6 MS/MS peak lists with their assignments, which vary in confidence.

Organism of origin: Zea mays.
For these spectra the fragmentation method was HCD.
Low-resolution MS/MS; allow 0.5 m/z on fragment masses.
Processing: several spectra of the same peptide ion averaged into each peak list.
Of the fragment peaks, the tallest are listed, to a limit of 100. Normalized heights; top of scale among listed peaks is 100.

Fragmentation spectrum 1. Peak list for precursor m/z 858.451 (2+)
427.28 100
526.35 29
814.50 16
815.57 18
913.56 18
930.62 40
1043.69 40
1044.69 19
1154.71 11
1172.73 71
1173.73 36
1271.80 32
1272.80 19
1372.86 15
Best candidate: DDLTVEIDEDVLVIK [fairly confident]
Monoisotopic mass: 1714.8877 Da
Identified fragments: b4-H2O (427.28), b5-H2O (526.35), y7 (815.57), y8-NH3 (913.56), y8 (930.62), y9 (1043.69), y9 isotope (1044.69), y10-H2O (1154.71), y10 (1172.73), y10 isotope (1173.73), y11 (1271.80), y11 isotope (1272.80), y12 (1372.86)

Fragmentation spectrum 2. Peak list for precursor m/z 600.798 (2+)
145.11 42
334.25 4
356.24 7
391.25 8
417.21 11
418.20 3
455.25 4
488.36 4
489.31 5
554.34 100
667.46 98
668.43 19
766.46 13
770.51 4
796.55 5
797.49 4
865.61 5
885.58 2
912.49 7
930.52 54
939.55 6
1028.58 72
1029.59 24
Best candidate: ATVDFLTDRY [fairly confident]
Monoisotopic mass: 1199.5823 Da
Identified fragments: a2 (145.11), y5++ (334.25), y4 (554.34), y5 (667.46), y5 isotope (668.43), y6-H2O (796.55), y7-NH3 (912.49), y8 (1028.58), y8 isotope (1029.59)

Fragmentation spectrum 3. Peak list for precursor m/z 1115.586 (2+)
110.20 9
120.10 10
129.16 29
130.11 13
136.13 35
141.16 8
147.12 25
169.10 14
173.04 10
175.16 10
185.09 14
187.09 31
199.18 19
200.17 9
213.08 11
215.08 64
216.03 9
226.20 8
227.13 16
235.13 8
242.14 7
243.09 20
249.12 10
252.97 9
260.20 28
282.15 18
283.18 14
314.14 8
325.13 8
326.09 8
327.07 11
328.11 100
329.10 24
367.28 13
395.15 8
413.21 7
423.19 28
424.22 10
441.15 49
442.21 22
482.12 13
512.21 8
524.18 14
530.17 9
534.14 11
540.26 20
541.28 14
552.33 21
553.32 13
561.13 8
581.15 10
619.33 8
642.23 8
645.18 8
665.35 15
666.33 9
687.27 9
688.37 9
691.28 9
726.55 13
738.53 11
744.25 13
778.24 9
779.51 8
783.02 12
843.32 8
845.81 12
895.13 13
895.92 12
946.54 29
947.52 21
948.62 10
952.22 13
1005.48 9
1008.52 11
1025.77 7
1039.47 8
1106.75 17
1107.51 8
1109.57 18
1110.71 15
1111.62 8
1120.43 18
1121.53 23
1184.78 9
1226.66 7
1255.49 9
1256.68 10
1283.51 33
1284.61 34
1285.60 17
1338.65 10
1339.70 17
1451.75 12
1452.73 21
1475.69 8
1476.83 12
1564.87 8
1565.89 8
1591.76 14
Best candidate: DVLIVVDHN(+0.98)DYPALLEYLK [confident]
Monoisotopic mass: 2229.1569 Da
Identified fragments: imm. H (110.20), y1-H2O (129.16), imm. Y (136.13), y1 (147.12), a2 (187.09), b2 (215.08), y2-H2O (242.14), y2 (260.20), b3 (328.11), a4 (413.21), y3 or b4-H2O (423.19), b4 (441.15), a5 (512.21), b5 (540.26), y4 (552.33), y5 (665.35), y8 (946.54), y8 isotope (947.52), y16++ (952.22), y17++ (1008.52), prec-H2O++ (1106.75), y9 (1109.57), y9 isotope (1110.71), b10 (1121.53), b11 (1284.61), b11 isotope (1285.60), y11 (1339.70), b13 (1452.73), y12 (1476.83), y13 (1591.76)

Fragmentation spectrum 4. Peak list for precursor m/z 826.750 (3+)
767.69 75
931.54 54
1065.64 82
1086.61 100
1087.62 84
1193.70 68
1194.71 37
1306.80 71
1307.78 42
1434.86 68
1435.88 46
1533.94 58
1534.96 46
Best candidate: EIESDNSAVVQLQYELEVERK [fairly confident]
Monoisotopic mass: 2477.2286 Da
Identified fragments: y12++ (767.69), y8 (1065.64), y9 (1193.70), y9 isotope (1194.71), y10 (1306.80), y10 isotope (1307.78), y11 (1434.86), y11 isotope (1435.88), y12 (1533.94), y12 isotope (1534.96)

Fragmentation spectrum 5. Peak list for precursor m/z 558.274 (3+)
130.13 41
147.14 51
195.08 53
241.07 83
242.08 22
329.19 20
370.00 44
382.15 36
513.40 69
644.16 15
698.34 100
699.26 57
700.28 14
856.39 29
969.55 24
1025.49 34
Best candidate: EEEIFDVLHEDLGK [tentative]
Identified fragments: b2++ or y1-NH3 (130.13), y1 (147.14), b2-H2O (241.07), b6++ (382.15), y9++ (513.40), y6 (698.34), y6 isotope (699.26), y9 (1025.49)

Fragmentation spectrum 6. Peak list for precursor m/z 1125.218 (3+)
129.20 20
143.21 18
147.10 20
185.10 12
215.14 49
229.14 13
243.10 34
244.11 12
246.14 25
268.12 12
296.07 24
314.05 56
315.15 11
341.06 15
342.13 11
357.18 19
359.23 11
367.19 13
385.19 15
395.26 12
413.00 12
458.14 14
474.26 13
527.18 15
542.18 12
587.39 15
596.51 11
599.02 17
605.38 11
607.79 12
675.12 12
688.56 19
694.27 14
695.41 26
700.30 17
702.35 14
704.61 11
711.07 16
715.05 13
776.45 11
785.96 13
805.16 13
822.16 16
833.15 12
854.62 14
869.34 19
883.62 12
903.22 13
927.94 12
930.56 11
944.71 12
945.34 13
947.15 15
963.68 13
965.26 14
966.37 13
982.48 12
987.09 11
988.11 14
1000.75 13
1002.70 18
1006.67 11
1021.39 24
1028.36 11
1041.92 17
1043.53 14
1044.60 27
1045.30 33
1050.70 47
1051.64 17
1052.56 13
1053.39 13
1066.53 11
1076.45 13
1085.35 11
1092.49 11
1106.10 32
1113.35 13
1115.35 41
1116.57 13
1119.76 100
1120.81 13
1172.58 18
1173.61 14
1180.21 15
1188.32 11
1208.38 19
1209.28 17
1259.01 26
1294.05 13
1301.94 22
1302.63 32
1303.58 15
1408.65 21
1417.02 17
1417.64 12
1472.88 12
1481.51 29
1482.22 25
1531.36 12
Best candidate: ELAVENDSTADEPHKGEIHQTLEQDLVEVK [confident]
Monoisotopic mass: 3372.6321 Da
Identified fragments: y1 (147.10), a2 (215.14), y2-NH3 (229.14), b2 (243.10), y2 (246.14), b3 (314.05), y3-H2O (357.18), a4 (385.19), y4 (474.26), b5 (542.18), y5 (587.39), y6 (702.35), y15++ (869.34), y18++ (1050.70), y19-H2O++ (1106.10), y19++ (1115.35), y20++ (1172.58), y10 (1173.61), y21++ or b22++ (1208.38), y23++ (1302.63), y26++ (1481.51)